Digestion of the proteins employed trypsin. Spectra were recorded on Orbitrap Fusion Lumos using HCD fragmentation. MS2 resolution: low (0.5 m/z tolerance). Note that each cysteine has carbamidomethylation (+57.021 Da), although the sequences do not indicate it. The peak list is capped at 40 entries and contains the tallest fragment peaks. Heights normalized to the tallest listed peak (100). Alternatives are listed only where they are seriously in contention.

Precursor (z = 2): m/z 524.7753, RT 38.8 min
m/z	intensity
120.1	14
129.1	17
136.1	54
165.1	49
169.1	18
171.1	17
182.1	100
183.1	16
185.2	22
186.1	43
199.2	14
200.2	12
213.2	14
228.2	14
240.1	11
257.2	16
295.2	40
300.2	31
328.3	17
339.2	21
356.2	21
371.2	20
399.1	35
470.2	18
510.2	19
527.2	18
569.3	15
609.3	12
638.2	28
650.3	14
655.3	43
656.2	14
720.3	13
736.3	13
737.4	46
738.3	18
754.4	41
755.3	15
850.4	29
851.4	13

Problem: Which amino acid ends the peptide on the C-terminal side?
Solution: Tyrosine, symbol Y.

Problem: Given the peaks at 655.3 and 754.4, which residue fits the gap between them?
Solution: The distance between the peaks is 99.1, which fits the residue mass of valine (V), 99.1.

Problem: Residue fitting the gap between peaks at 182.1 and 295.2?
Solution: The match is leucine or isoleucine (L/I): gap 113.1, residue mass 113.1.

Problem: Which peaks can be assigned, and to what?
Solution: y_1 (182.1), y_2 (295.2), y_5 (650.3), b_2 (186.1), b_3 (300.2), b_4 (399.1), b_5 (527.2), b_6 (655.3), b_7 (754.4), b_2-NH3 (169.1), b_5-NH3 (510.2), b_6-NH3 (638.2), b_7-H2O (736.3), b_7-NH3 (737.4), b_8-NH3 (850.4), a_4 (371.2), Y immonium (136.1), b_6 isotope (656.2), b_7-NH3 isotope (738.3), b_7 isotope (755.3), b_8-NH3 isotope (851.4)

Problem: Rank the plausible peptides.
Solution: GQNVQQVIY - firm